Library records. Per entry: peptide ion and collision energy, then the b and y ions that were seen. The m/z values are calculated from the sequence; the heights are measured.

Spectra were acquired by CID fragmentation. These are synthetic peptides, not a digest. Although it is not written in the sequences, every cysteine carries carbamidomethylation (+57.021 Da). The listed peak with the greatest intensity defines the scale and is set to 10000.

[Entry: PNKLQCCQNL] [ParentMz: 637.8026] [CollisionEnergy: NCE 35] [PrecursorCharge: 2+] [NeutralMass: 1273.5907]
mass/charge  Height       annotation
--------------------------------------
212.103      1348         b2
246.145      1000         y2
291.174      28           b5++
340.198      2793         b3
371.189      54           b6++
374.203      717          y3
451.205      544          b7++
453.282      3960         b4
515.234      1732         b8++
532.255      79           y8++
534.234      2644         y4
572.255      5747         b9++
581.341      10000        b5
589.276      224          y9++
694.265      6606         y5
741.371      3149         b6
822.323      2659         y6
901.402      1831         b7
935.407      2260         y7
1029.460     3010         b8
1063.502     1572         y8
1143.503     82           b9
1177.545     659          y9

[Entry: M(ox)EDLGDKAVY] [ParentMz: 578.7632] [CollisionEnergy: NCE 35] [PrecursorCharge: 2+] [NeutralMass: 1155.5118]
mass/charge  Height       annotation
--------------------------------------
182.081      2351         y1
277.085      459          b2
281.150      888          y2
298.158      4            y5++
352.187      116          y3
392.112      788          b3
403.173      225          b7++
438.692      2240         b8++
480.282      586          y4
488.226      7603         b9++
505.196      1203         b4
505.245      1203         y9++
562.218      284          b5
595.309      219          y5
652.330      1855         y6
677.245      818          b6
765.414      694          y7
805.340      720          b7
876.377      4365         b8
880.441      838          y8
975.445      10000        b9
1009.484     69           y9

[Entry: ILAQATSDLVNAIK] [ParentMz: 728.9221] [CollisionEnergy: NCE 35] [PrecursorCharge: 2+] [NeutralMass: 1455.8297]
mass/charge  Height       annotation
--------------------------------------
227.175      1039         b2
260.197      555          y2
298.213      895          b3
331.234      398          y3
386.732      95           y7++
426.271      1080         b4
430.248      71           y8++
445.277      3555         y4
497.308      2250         b5
516.290      193          y10++
544.345      1726         y5
580.320      3010         y11++
598.356      1321         b6
615.838      6553         y12++
657.429      1321         y6
672.380      1572         y13++
685.388      630          b7
772.456      2251         y7
800.415      723          b8
859.488      5234         y8
913.499      1124         b9
960.536      10000        y9
1012.567     2551         b10
1031.573     7905         y10
1126.610     639          b11
1159.632     2229         y11
1197.647     1066         b12
1230.669     3442         y12
1310.731     2152         b13
1343.753     39           y13

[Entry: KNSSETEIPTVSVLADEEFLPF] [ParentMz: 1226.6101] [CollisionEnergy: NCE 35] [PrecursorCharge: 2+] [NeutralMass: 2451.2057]
mass/charge  Height       annotation
--------------------------------------
376.223      133          y3
417.209      48           b4
523.292      40           y4
546.252      194          b5
637.317      15           b12++
647.299      339          b6
652.334      73           y5
743.393      185          b14++
776.342      994          b7
781.377      102          y6
836.425      145          b16++
889.426      10000        b8
896.404      131          y7
965.468      445          b18++
967.441      195          y8
986.479      1337         b9
1039.002     2578         b19++
1080.525     256          y9
1087.527     1711         b10
1095.544     3542         b20++
1144.071     128          b21++
1179.593     103          y10
1186.595     4324         b11
1266.625     578          y11
1273.627     553          b12
1365.694     59           y12
1372.695     947          b13
1466.741     22           y13
1485.780     910          b14
1556.817     554          b15
1563.794     4116         y14
1671.844     326          b16
1676.878     282          y15
1800.886     147          b17
1805.921     118          y16
1906.968     42           y17
1929.929     197          b18

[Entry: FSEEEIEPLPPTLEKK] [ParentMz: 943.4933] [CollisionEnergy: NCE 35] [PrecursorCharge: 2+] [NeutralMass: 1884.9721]
mass/charge  Height       annotation
--------------------------------------
275.208      96           y2
364.150      105          b3
404.250      200          y3
463.289      92           y8++
493.193      474          b4
511.816      145          y9++
517.334      336          y4
576.337      55           y10++
618.382      180          y5
622.235      899          b5
697.401      331          y12++
715.435      732          y6
735.320      892          b6
761.922      592          y13++
812.488      8594         y7
826.443      320          y14++
864.362      1693         b7
869.959      412          y15++
870.441      507          b15++
925.572      4387         y8
961.415      323          b8
1022.624     10000        y9
1074.499     2117         b9
1151.667     3899         y10
1264.751     1813         y11
1268.604     142          b11
1369.652     139          b12
1393.794     603          y12
1482.736     256          b13
1522.836     117          y13
1611.779     478          b14
1651.879     70           y14
1739.874     218          b15